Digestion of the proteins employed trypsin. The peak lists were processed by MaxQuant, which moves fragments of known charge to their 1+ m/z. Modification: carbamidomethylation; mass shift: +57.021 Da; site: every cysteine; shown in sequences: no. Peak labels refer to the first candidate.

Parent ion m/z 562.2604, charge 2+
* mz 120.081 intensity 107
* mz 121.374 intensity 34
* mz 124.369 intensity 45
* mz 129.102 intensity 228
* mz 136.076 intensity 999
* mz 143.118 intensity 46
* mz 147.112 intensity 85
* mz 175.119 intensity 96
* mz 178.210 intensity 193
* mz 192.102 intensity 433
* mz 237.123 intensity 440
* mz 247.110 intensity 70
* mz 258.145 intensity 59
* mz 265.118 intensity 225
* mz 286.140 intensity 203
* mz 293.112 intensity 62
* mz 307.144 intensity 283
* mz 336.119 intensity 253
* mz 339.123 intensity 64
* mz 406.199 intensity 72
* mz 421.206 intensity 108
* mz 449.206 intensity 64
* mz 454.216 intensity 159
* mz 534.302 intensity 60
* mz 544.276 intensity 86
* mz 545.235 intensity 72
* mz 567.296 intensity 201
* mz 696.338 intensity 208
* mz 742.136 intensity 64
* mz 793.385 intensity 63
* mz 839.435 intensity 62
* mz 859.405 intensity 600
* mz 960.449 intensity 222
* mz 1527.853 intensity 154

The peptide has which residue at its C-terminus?
K, that is, lysine.

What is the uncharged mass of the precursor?
1122.506 Da, i.e. (m/z − 1.00728) × 2.

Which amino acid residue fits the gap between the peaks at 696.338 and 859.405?
A gap of 163.067 fits tyrosine (Y), residue mass 163.063.

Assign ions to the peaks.
147.112 → y(1)
307.144 → y(2)
454.216 → y(3)
567.296 → y(4)
696.338 → y(5)
859.405 → y(6)
960.449 → y(7)
265.118 → b(2)
129.102 → y(1)-18
247.110 → b(2)-18
237.123 → a(2)
293.112 → int. YE
406.199 → int. YEL
120.081 → immonium F
136.076 → immonium Y

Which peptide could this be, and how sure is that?
YTYELFCK [secure, 99%]